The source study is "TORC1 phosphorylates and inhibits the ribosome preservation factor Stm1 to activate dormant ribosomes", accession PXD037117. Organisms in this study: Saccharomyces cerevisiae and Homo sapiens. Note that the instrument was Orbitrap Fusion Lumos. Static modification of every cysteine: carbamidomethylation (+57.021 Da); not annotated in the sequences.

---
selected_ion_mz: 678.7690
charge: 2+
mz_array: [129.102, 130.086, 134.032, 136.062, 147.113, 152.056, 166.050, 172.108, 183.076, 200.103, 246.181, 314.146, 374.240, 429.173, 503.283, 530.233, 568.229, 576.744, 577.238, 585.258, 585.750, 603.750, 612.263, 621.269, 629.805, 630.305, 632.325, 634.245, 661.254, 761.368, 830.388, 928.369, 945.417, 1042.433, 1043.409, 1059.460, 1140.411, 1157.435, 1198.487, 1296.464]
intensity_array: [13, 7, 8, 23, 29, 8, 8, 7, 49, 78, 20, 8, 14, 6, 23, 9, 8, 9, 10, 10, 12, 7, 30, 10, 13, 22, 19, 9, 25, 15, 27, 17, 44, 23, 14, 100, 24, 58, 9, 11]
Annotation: y1-H2O (129.102), y1-NH3 (130.086), y1 (147.113), a2 (172.108), b2-NH3 (183.076), b2 (200.103), y2 (246.181), b3 (314.146), y3 (374.240), b4 (429.173), y4 (503.283), y9-H3PO4 2+ (530.233), y5 (632.325), y10-H2O 2+ (634.245), y6 (761.368), y7-H3PO4 (830.388), y7 (928.369), y8-H3PO4 (945.417), y9-H3PO4 (1059.460), y9-NH3 (1140.411), y9 (1157.435)
Potential peptides: {"AQNDS[+79.9663]EEEQVK": 0.99}
PTMs: phosphorylation on S5 | Elemental formula: C50H82N15O27P | Order taken from the database: A1-Q2